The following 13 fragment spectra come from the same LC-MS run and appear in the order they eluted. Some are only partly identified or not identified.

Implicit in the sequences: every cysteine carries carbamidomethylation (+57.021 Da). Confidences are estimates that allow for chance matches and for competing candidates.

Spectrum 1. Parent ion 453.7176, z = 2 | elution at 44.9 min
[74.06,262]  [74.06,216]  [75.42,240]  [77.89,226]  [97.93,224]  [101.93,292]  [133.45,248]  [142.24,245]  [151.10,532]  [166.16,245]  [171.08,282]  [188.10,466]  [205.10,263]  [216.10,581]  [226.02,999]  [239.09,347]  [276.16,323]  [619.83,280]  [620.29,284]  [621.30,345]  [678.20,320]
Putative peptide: NTATNETR
P(correct): 0.90
Also possible: n/a
Calculated mass: 905.4203 Da
Precursor error: +0.4 ppm
Backbone bonds with an ion: 3 of 7
Peak labels:
[74.06,262][Imm-T]  [74.06,216][?]  [75.42,240][?]  [77.89,226][?]  [97.93,224][?]  [101.93,292][?]  [133.45,248][?]  [142.24,245][?]  [151.10,532][?]  [166.16,245][?]  [171.08,282][?]  [188.10,466][a2]  [205.10,263][?]  [216.10,581][b2]  [226.02,999][?]  [239.09,347][?]  [276.16,323][y2]  [619.83,280][?]  [620.29,284][y5]  [621.30,345][?]  [678.20,320][?]

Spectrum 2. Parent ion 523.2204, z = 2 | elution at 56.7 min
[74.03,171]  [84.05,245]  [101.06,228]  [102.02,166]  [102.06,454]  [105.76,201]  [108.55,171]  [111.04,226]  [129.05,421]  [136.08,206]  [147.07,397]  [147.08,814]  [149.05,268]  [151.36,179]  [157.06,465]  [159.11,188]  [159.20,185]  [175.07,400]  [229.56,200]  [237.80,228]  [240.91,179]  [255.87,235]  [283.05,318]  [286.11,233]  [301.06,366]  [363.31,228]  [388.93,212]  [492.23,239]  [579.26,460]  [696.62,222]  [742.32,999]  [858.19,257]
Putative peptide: SSEYSSEEK
P(correct): 0.99
Also possible: n/a
Calculated mass: 1044.4247 Da
Precursor error: +1.4 ppm
Backbone bonds with an ion: 4 of 8
Taxon: Helicobacter pylori
Peak labels:
[74.03,171][?]  [84.05,245][Imm-E-18]  [101.06,228][?]  [102.02,166][?]  [102.06,454][Imm-E]  [105.76,201][?]  [108.55,171][?]  [111.04,226][?]  [129.05,421][?]  [136.08,206][Imm-Y]  [147.07,397][?]  [147.08,814][a2]  [149.05,268][?]  [151.36,179][?]  [157.06,465][b2-18]  [159.11,188][?]  [159.20,185][?]  [175.07,400][b2]  [229.56,200][?]  [237.80,228][?]  [240.91,179][?]  [255.87,235][?]  [283.05,318][?]  [286.11,233][b3-18]  [301.06,366][?]  [363.31,228][?]  [388.93,212][?]  [492.23,239][y4]  [579.26,460][y5]  [696.62,222][?]  [742.32,999][y6]  [858.19,257][?]

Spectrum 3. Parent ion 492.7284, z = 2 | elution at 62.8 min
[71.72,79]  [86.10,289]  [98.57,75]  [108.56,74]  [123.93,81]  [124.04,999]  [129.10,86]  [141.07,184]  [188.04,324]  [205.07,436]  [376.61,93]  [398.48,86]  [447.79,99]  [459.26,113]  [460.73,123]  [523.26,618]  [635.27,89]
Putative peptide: GM(ox)GSIGAM(ox)TK
P(correct): 0.60
Also possible: n/a
Peak labels:
[71.72,79][?]  [86.10,289][Imm-L/I]  [98.57,75][?]  [108.56,74][?]  [123.93,81][?]  [124.04,999][?]  [129.10,86][y1-18]  [141.07,184][b2-64]  [188.04,324][?]  [205.07,436][b2]  [376.61,93][?]  [398.48,86][?]  [447.79,99][?]  [459.26,113][?]  [460.73,123][p-64^2+]  [523.26,618][y5]  [635.27,89][?]

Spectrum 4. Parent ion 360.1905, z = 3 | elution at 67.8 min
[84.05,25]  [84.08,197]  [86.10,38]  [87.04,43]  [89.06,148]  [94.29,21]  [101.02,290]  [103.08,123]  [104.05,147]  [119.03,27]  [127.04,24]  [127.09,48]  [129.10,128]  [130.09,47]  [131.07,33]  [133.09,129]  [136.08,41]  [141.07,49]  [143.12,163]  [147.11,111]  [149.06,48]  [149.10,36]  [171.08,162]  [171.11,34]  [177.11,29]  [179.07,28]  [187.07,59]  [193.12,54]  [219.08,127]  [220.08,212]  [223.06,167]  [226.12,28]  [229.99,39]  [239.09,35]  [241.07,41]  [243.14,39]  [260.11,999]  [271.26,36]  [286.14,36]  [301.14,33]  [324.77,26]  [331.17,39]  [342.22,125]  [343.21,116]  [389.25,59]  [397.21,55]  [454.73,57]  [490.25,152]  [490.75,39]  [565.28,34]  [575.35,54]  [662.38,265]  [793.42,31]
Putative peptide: VADMSSVNKK
P(correct): 0.99
Also possible: n/a
Calculated mass: 1077.5488 Da
Precursor error: +0.8 ppm
Backbone bonds with an ion: 7 of 9
Peak labels:
[84.05,25][?]  [84.08,197][Imm-K-17]  [86.10,38][?]  [87.04,43][?]  [89.06,148][?]  [94.29,21][?]  [101.02,290][?]  [103.08,123][?]  [104.05,147][Imm-M]  [119.03,27][?]  [127.04,24][?]  [127.09,48][?]  [129.10,128][y1-18]  [130.09,47][y1-17]  [131.07,33][?]  [133.09,129][?]  [136.08,41][?]  [141.07,49][?]  [143.12,163][a2]  [147.11,111][y1]  [149.06,48][?]  [149.10,36][?]  [171.08,162][?]  [171.11,34][b2]  [177.11,29][?]  [179.07,28][?]  [187.07,59][?]  [193.12,54][?]  [219.08,127][?]  [220.08,212][?]  [223.06,167][?]  [226.12,28][?]  [229.99,39][?]  [239.09,35][?]  [241.07,41][?]  [243.14,39][?]  [260.11,999][?]  [271.26,36][?]  [286.14,36][b3]  [301.14,33][?]  [324.77,26][?]  [331.17,39][?]  [342.22,125][?]  [343.21,116][?]  [389.25,59][y3]  [397.21,55][y7^2+]  [454.73,57][y8^2+]  [490.25,152][y9^2+]  [490.75,39][?]  [565.28,34][?]  [575.35,54][y5]  [662.38,265][y6]  [793.42,31][y7]

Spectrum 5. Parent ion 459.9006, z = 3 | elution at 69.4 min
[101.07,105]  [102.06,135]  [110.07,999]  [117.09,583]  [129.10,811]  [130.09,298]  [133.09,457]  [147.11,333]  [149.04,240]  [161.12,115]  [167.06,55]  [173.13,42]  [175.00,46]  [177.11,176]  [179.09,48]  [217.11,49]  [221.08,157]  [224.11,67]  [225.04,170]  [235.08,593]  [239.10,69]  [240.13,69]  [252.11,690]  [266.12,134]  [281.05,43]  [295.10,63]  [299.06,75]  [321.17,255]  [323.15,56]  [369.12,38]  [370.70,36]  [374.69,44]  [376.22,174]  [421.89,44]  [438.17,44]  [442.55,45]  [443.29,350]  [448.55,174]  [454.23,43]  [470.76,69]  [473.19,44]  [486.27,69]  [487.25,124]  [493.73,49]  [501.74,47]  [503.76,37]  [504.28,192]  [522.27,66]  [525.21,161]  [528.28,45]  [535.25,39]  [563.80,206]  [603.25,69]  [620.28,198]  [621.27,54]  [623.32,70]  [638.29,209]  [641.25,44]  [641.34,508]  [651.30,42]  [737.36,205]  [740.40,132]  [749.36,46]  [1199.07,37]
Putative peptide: NHADSLVHQTQK
P(correct): 0.99
Also possible: n/a
Calculated mass: 1376.6797 Da
Precursor error: +0.2 ppm
Backbone bonds with an ion: 10 of 11
Taxon: Helicobacter pylori
Peak labels:
[101.07,105][Imm-Q]  [102.06,135][?]  [110.07,999][Imm-H]  [117.09,583][?]  [129.10,811][y1-18]  [130.09,298][y1-17]  [133.09,457][?]  [147.11,333][y1]  [149.04,240][?]  [161.12,115][?]  [167.06,55][?]  [173.13,42][?]  [175.00,46][?]  [177.11,176][?]  [179.09,48][?]  [217.11,49][?]  [221.08,157][?]  [224.11,67][a2]  [225.04,170][?]  [235.08,593][b2-17]  [239.10,69][?]  [240.13,69][?]  [252.11,690][b2]  [266.12,134][internal HQ]  [281.05,43][?]  [295.10,63][?]  [299.06,75][?]  [321.17,255][y5^2+]  [323.15,56][b3]  [369.12,38][?]  [370.70,36][y6^2+]  [374.69,44][?]  [376.22,174][y3]  [421.89,44][y11^3+]  [438.17,44][b4]  [442.55,45][?]  [443.29,350][?]  [448.55,174][?]  [454.23,43][p-17^3+]  [470.76,69][y8^2+]  [473.19,44][?]  [486.27,69][y4-18]  [487.25,124][y4-17]  [493.73,49][?]  [501.74,47][b9^2+]  [503.76,37][?]  [504.28,192][y4]  [522.27,66][?]  [525.21,161][b5]  [528.28,45][y9^2+]  [535.25,39][?]  [563.80,206][y10^2+]  [603.25,69][?]  [620.28,198][b6-18]  [621.27,54][b6-17]  [623.32,70][?]  [638.29,209][b6]  [641.25,44][?]  [641.34,508][y5]  [651.30,42][?]  [737.36,205][b7]  [740.40,132][y6]  [749.36,46][?]  [1199.07,37][?]

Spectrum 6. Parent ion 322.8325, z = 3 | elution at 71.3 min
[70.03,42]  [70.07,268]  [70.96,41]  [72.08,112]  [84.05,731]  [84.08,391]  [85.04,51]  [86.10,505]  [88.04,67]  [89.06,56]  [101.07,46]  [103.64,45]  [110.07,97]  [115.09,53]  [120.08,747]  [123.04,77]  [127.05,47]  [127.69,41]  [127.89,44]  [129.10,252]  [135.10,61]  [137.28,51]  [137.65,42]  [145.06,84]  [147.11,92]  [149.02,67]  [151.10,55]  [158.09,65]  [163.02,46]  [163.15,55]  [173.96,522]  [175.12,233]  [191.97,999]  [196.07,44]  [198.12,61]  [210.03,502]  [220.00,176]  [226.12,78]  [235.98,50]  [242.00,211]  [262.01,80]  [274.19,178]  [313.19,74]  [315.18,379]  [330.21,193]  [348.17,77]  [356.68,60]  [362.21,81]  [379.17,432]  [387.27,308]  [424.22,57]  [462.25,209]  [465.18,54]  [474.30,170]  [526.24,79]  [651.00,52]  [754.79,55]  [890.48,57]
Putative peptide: KSPQFGM(ox)R
P(correct): 0.95
Also possible: n/a
Calculated mass: 965.4753 Da
Precursor error: +0.4 ppm
Backbone bonds with an ion: 4 of 7
Peak labels:
[70.03,42][?]  [70.07,268][Imm-P]  [70.96,41][?]  [72.08,112][?]  [84.05,731][Imm-Q-17]  [84.08,391][Imm-K-17]  [85.04,51][?]  [86.10,505][?]  [88.04,67][?]  [89.06,56][?]  [101.07,46][Imm-Q]  [103.64,45][?]  [110.07,97][?]  [115.09,53][?]  [120.08,747][Imm-F]  [123.04,77][?]  [127.05,47][?]  [127.69,41][?]  [127.89,44][?]  [129.10,252][?]  [135.10,61][?]  [137.28,51][?]  [137.65,42][?]  [145.06,84][?]  [147.11,92][?]  [149.02,67][?]  [151.10,55][?]  [158.09,65][y1-17]  [163.02,46][?]  [163.15,55][?]  [173.96,522][?]  [175.12,233][y1]  [191.97,999][?]  [196.07,44][?]  [198.12,61][b2-18]  [210.03,502][?]  [220.00,176][?]  [226.12,78][?]  [235.98,50][?]  [242.00,211][?]  [262.01,80][?]  [274.19,178][?]  [313.19,74][b3]  [315.18,379][y3-64]  [330.21,193][?]  [348.17,77][?]  [356.68,60][?]  [362.21,81][?]  [379.17,432][y3]  [387.27,308][?]  [424.22,57][b4-17]  [462.25,209][y4-64]  [465.18,54][?]  [474.30,170][?]  [526.24,79][y4]  [651.00,52][?]  [754.79,55][?]  [890.48,57][?]

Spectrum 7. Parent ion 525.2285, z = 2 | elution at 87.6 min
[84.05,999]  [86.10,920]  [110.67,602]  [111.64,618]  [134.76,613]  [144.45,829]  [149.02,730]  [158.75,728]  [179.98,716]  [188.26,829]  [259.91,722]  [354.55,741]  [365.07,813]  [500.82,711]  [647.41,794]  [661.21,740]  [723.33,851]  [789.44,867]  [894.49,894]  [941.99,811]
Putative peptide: NPDNGVM(ox)MR
P(correct): 0.35
Also possible: NPDNGVMM(ox)R - 0.25
Peak labels (first sequence):
[84.05,999][?]  [86.10,920][?]  [110.67,602][?]  [111.64,618][?]  [134.76,613][?]  [144.45,829][?]  [149.02,730][?]  [158.75,728][?]  [179.98,716][?]  [188.26,829][?]  [259.91,722][?]  [354.55,741][?]  [365.07,813][?]  [500.82,711][?]  [647.41,794][?]  [661.21,740][?]  [723.33,851][y6]  [789.44,867][?]  [894.49,894][?]  [941.99,811][?]

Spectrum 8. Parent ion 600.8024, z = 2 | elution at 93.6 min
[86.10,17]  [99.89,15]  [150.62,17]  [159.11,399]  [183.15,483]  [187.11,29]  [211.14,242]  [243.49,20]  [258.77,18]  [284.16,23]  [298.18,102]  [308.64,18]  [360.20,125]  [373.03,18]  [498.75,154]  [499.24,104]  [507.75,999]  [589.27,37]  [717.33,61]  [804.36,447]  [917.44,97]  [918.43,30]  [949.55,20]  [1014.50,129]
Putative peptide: SVPLSQNDGQR
P(correct): 0.99
Also possible: n/a
Calculated mass: 1199.5895 Da
Precursor error: +0.7 ppm
Backbone bonds with an ion: 6 of 10
Taxon: Helicobacter pylori
Peak labels:
[86.10,17][Imm-L/I]  [99.89,15][?]  [150.62,17][?]  [159.11,399][a2]  [183.15,483][internal PL-28]  [187.11,29][b2]  [211.14,242][internal PL]  [243.49,20][?]  [258.77,18][?]  [284.16,23][b3]  [298.18,102][internal PLS]  [308.64,18][?]  [360.20,125][y3]  [373.03,18][?]  [498.75,154][y9-18^2+]  [499.24,104][y9-17^2+]  [507.75,999][y9^2+]  [589.27,37][y5]  [717.33,61][y6]  [804.36,447][y7]  [917.44,97][y8]  [918.43,30][?]  [949.55,20][?]  [1014.50,129][y9]

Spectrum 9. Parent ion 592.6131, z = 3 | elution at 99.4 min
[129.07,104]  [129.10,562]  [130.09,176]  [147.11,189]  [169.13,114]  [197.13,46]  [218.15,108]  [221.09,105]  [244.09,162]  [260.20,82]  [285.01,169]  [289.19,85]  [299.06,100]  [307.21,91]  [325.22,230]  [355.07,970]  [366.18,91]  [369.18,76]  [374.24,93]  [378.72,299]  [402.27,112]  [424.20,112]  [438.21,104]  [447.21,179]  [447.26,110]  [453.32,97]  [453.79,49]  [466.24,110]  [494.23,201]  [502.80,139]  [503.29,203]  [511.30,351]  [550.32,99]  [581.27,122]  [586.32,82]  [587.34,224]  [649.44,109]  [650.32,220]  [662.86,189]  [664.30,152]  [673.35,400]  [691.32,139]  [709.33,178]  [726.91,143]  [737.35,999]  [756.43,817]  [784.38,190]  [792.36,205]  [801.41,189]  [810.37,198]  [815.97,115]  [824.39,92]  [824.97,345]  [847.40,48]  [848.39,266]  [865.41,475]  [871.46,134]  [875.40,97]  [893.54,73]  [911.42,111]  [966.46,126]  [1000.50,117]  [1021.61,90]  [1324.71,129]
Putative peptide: GADIHSQTTQSM(ox)ENIK
P(correct): 0.99
Also possible: n/a
Calculated mass: 1774.8156 Da
Precursor error: +1.1 ppm
Backbone bonds with an ion: 13 of 15
Taxon: Helicobacter pylori
Peak labels:
[129.07,104][b2]  [129.10,562][y1-18]  [130.09,176][y1-17]  [147.11,189][y1]  [169.13,114][?]  [197.13,46][?]  [218.15,108][?]  [221.09,105][?]  [244.09,162][b3]  [260.20,82][y2]  [285.01,169][?]  [289.19,85][?]  [299.06,100][?]  [307.21,91][?]  [325.22,230][?]  [355.07,970][?]  [366.18,91][internal DIH]  [369.18,76][y6^2+]  [374.24,93][y3]  [378.72,299][?]  [402.27,112][?]  [424.20,112][y7-18^2+]  [438.21,104][?]  [447.21,179][b9-18^2+]  [447.26,110][?]  [453.32,97][?]  [453.79,49][?]  [466.24,110][a5]  [494.23,201][b5]  [502.80,139][?]  [503.29,203][y4]  [511.30,351][?]  [550.32,99][?]  [581.27,122][b6]  [586.32,82][y5-64]  [587.34,224][?]  [649.44,109][?]  [650.32,220][y5]  [662.86,189][?]  [664.30,152][?]  [673.35,400][y6-64]  [691.32,139][b7-18]  [709.33,178][b7]  [726.91,143][?]  [737.35,999][y6]  [756.43,817][?]  [784.38,190][?]  [792.36,205][b8-18]  [801.41,189][y7-64]  [810.37,198][b8]  [815.97,115][?]  [824.39,92][y14^2+]  [824.97,345][?]  [847.40,48][y7-18]  [848.39,266][y7-17]  [865.41,475][y7]  [871.46,134][?]  [875.40,97][?]  [893.54,73][?]  [911.42,111][b9]  [966.46,126][y8]  [1000.50,117][?]  [1021.61,90][?]  [1324.71,129][?]
Probably co-isolated: KPVKPVKEDPQELAAK (3+, m/z 593.01): y2 (218.15); y3 (289.19); b3 (325.22); y4 (402.27); b4 (453.32); b6 (649.44); y7 (756.43); y8 (871.46); y9 (1000.50); b9 (1021.61); y12 (1324.71)

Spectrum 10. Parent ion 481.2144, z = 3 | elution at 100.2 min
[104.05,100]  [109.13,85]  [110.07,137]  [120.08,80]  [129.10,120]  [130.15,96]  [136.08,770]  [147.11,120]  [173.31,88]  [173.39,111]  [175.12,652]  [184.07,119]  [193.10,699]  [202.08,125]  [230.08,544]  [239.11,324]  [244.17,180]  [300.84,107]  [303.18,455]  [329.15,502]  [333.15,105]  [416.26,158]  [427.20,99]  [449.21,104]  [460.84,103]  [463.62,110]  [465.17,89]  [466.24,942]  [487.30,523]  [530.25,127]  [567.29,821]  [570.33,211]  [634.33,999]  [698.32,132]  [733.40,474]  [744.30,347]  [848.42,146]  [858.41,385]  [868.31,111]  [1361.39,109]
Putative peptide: GYTHNGNMTYQR
P(correct): 0.90
Also possible: n/a
Calculated mass: 1440.6204 Da
Precursor error: +0.6 ppm
Backbone bonds with an ion: 5 of 11
Peak labels:
[104.05,100][Imm-M]  [109.13,85][?]  [110.07,137][Imm-H]  [120.08,80][?]  [129.10,120][?]  [130.15,96][?]  [136.08,770][Imm-Y]  [147.11,120][?]  [173.31,88][?]  [173.39,111][?]  [175.12,652][y1]  [184.07,119][?]  [193.10,699][a2]  [202.08,125][?]  [230.08,544][?]  [239.11,324][internal TH]  [244.17,180][?]  [300.84,107][?]  [303.18,455][y2]  [329.15,502][?]  [333.15,105][?]  [416.26,158][?]  [427.20,99][?]  [449.21,104][y3-17]  [460.84,103][?]  [463.62,110][?]  [465.17,89][?]  [466.24,942][y3]  [487.30,523][?]  [530.25,127][?]  [567.29,821][y4]  [570.33,211][?]  [634.33,999][?]  [698.32,132][y5]  [733.40,474][?]  [744.30,347][b7]  [848.42,146][?]  [858.41,385][?]  [868.31,111][?]  [1361.39,109][?]
Probably co-isolated: NDVM(ox)ALQR (2+, m/z 481.74): b2 (230.08); b3 (329.15); y3 (416.26); y4 (487.30); y5 (634.33); y6 (733.40)

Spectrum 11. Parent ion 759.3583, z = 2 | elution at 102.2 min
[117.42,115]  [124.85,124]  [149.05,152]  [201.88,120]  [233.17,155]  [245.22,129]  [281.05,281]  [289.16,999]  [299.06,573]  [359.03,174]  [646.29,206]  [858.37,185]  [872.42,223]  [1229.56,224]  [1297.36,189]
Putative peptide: FINERPDNQDGGR
P(correct): 0.90
Also possible: n/a
Calculated mass: 1516.7019 Da
Precursor error: +0.1 ppm
Backbone bonds with an ion: 3 of 12
Peak labels:
[117.42,115][?]  [124.85,124][?]  [149.05,152][?]  [201.88,120][?]  [233.17,155][a2]  [245.22,129][?]  [281.05,281][?]  [289.16,999][y3]  [299.06,573][?]  [359.03,174][?]  [646.29,206][y6]  [858.37,185][y8]  [872.42,223][b7]  [1229.56,224][b10]  [1297.36,189][?]

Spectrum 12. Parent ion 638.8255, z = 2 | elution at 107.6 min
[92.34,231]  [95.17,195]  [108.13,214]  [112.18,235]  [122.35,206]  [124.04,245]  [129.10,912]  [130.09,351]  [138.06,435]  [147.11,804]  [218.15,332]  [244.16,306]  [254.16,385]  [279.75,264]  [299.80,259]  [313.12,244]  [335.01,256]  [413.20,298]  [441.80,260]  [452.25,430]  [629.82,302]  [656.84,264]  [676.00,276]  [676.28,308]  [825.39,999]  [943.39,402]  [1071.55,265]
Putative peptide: RPHYGVDYAAK
P(correct): 0.90
Also possible: n/a
Calculated mass: 1275.6360 Da
Precursor error: +0.3 ppm
Backbone bonds with an ion: 4 of 10
Peak labels:
[92.34,231][?]  [95.17,195][?]  [108.13,214][?]  [112.18,235][?]  [122.35,206][?]  [124.04,245][?]  [129.10,912][y1-18]  [130.09,351][y1-17]  [138.06,435][?]  [147.11,804][y1]  [218.15,332][y2]  [244.16,306][?]  [254.16,385][b2]  [279.75,264][?]  [299.80,259][?]  [313.12,244][?]  [335.01,256][?]  [413.20,298][b7^2+]  [441.80,260][?]  [452.25,430][y4]  [629.82,302][p-18^2+]  [656.84,264][?]  [676.00,276][?]  [676.28,308][?]  [825.39,999][b7]  [943.39,402][?]  [1071.55,265][?]

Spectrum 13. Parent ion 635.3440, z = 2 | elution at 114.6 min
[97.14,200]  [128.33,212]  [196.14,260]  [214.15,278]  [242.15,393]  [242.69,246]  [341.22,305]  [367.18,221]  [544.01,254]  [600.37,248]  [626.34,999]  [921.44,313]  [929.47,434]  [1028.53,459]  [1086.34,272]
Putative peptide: QLVTTDNHITK
P(correct): 0.60
Also possible: n/a
Peak labels:
[97.14,200][?]  [128.33,212][?]  [196.14,260][?]  [214.15,278][a2]  [242.15,393][b2]  [242.69,246][?]  [341.22,305][b3]  [367.18,221][?]  [544.01,254][?]  [600.37,248][?]  [626.34,999][p-18^2+]  [921.44,313][?]  [929.47,434][y8]  [1028.53,459][y9]  [1086.34,272][?]

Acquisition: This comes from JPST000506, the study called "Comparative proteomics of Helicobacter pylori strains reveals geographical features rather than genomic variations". Conditions of this sample: organism: Helicobacter pylori. Peptides were produced with trypsin as the protease.